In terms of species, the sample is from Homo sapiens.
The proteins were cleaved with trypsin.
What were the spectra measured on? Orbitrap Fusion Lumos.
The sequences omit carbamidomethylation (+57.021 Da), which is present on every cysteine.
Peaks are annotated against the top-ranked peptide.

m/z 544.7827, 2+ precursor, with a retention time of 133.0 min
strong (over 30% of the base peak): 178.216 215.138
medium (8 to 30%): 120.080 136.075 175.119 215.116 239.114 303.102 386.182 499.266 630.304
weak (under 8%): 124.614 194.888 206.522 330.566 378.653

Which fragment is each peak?
y2 215.14
b2 239.11
b3 386.18
b4 499.27
b5 630.30
imm F 120.08

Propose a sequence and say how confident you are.
1) THFLMPFPV, 99%

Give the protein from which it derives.
Presequence protease, mitochondrial (PITRM1, Q5JRX3), residues 855 to 863.

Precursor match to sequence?
Taking 544.7835 as the calculated m/z, the error equals -1.5 ppm.